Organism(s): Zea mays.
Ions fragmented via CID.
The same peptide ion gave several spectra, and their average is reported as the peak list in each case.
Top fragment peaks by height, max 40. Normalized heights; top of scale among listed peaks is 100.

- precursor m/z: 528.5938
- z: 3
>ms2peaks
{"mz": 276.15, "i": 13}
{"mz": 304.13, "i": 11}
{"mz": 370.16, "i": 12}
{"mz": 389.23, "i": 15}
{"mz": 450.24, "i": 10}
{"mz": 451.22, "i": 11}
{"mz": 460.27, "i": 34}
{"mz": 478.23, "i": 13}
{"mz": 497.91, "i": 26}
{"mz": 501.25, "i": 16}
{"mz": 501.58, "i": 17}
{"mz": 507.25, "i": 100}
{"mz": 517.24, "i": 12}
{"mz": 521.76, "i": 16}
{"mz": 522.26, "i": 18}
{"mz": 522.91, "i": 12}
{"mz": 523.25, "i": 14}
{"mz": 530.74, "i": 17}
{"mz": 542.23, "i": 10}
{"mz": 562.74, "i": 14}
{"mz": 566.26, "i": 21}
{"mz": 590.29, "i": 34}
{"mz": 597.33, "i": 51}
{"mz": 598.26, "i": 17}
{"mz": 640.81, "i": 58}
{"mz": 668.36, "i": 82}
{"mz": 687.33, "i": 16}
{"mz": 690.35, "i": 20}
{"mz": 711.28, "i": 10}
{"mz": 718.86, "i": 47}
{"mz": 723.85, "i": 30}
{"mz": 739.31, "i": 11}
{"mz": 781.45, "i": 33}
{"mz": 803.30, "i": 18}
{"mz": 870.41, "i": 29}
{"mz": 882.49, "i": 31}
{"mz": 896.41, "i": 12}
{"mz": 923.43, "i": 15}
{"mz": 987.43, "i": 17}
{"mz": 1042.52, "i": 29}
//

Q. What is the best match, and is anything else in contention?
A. M[Oxidation]GVTHC[Carbamidomethyl]TIAHALEK - 0.99

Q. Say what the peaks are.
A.
276.15: y_2
389.23: y_3
460.27: y_4
597.33: y_5
668.36: y_6
781.45: y_7
882.49: y_8
1042.52: y_9
521.76: y_9++
590.29: y_10++
640.81: y_11++
690.35: y_12++
718.86: y_13++
304.13: b_3
542.23: b_5
803.30: b_7
987.43: b_9
562.74: b_10++
598.26: b_11++
478.23: b_5-CH4SO
739.31: b_7-CH4SO
923.43: b_9-CH4SO
507.25: parent-CH4SO+++
522.91: parent-NH3+++
451.22: int HALE
522.26: y_9++ iso1
523.25: parent-NH3+++ iso1

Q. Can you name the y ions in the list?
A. y2, y3, y4, y5, y6, y7, y8, y9, y10, y11, y12 and y13.

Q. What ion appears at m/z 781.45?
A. At m/z 781.45 the ion is y_7, which denotes the last 7 residues (IAHALEK), charge 1+.

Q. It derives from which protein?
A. Sucrose synthase 2 (SUS1, P49036), residues 432 to 445.